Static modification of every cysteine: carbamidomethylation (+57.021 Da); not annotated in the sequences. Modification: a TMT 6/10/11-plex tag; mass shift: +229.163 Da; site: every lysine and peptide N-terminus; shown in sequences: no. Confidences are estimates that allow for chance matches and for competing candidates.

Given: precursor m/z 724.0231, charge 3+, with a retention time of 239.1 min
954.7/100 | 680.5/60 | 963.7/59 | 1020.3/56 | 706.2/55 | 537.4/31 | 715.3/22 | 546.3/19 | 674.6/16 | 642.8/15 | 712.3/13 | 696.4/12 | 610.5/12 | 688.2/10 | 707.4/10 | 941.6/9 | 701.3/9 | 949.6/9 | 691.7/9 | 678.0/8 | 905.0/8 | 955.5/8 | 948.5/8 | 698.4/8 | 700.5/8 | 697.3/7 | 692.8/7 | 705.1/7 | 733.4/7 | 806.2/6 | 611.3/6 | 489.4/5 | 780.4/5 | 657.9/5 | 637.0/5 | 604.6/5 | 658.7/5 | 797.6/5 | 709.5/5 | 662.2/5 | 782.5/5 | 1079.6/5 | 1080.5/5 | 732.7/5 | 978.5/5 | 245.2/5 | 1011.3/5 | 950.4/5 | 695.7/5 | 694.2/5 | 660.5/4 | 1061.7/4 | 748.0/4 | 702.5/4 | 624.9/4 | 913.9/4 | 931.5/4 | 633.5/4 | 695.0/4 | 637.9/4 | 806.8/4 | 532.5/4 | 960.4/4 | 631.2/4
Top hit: STNSEETIEDEFNTVLL (probable, 90%)
Modified residues: only the fixed ones
Calculated monoisotopic mass: 2169.0528 Da
Backbone bonds with an ion: 7 of 16
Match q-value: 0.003
From protein: Thioredoxin reductase 1, cytoplasmic (Txnrd1, O89049)
Observed mass: 2169.047 Da
Specificity: one end was not made by the enzyme
Residues whose order the peaks leave open: S1-N3, S4-T7, E9-E11, F12-T14
Explained peaks:
- 245.2: y2
- 706.2: y6
- 1079.6: y9
- 532.5: b3
- 978.5: b7
- 546.3: b8++
- 913.9: b14++
- 963.7: b15++
- 1020.3: b16++
- 960.4: b7-H2O
- 537.4: b8-H2O++
- 905.0: b14-H2O++
- 954.7: b15-H2O++
- 707.4: y6 isotope

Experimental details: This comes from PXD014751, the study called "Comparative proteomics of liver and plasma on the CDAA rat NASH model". Origin (species): Rattus norvegicus. Sample conditions: strain: Han Wistar (RjHan:WI); time: 12 weeks on diet; diet: CDAA and CSAA animals mixed in one TMT plex. Digestion was done with trypsin. Tandem mass spectra were obtained on Orbitrap Fusion Lumos by means of CID fragmentation. Fragments were measured at unit resolution, so match them within 0.5 m/z.